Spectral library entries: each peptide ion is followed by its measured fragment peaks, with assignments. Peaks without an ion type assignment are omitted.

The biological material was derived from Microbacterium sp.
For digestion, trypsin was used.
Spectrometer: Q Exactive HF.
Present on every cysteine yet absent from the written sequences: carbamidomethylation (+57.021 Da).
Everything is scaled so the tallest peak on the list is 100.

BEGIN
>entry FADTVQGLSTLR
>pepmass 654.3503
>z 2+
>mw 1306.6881
m/e	RelativeIntensity %	Annotation
120.081	100.0	immonium F
143.118	5.4	int. GL-CO
171.113	4.2	int. GL
175.119	16.8	y1
191.118	37.2	a2
217.083	10.1	int. DT
219.114	27.0	b2
270.109	3.5	int. ADT-H2O
288.119	4.2	int. ADT
334.140	16.6	b3
417.178	14.1	b4-H2O
435.188	4.6	b4
476.282	4.1	y4
589.365	4.5	y5
646.387	35.8	y6
774.444	56.2	y7
873.517	18.2	y8
974.553	11.4	y9
1089.601	24.8	y10
END
Match confidence: very high

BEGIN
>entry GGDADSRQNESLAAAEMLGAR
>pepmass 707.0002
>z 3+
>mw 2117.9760
m/e	RelativeIntensity %	Annotation
157.134	6.0	int. LA-CO
158.093	18.4	y1-NH3
173.129	19.3	int. SL-CO
175.119	59.8	y1
185.129	6.0	int. LA
201.123	7.6	int. SL
230.077	36.1	b3
286.148	5.3	y3-NH3
301.116	8.0	b4
303.178	100.0	y3
416.262	19.5	y4
547.302	41.8	y5
676.351	34.1	y6
747.381	66.6	y7
787.330	6.0	b8
818.422	78.6	y8
889.457	69.6	y9
1030.416	8.1	b10
1099.451	7.1	b11-H2O
1100.435	9.0	b11-NH3
1117.437	10.4	b11
END
Match confidence: very high

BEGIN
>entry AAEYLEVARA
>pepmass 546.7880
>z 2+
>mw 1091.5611
m/e	RelativeIntensity %	Annotation
84.045	14.5	immonium E-H2O
86.097	40.1	immonium L/I
102.055	40.7	immonium E
115.087	63.0	a2
136.076	29.1	immonium Y
143.081	100.0	b2
173.092	7.6	int. AE-CO
201.086	9.7	int. AE
229.130	3.6	y2-NH3
243.134	11.6	int. LE
246.156	7.2	y2
249.160	10.5	int. YL-CO
265.118	13.9	int. EY-CO
272.124	39.6	b3
277.156	4.2	int. YL
293.113	10.1	int. EY
317.193	16.5	y3
364.149	6.6	int. AEY
416.261	31.4	y4
527.292	2.9	y5-H2O
658.389	69.0	y6
821.454	54.5	y7
932.489	2.7	y8-H2O
950.489	20.5	y8
1021.524	2.8	y9
END
Match confidence: very high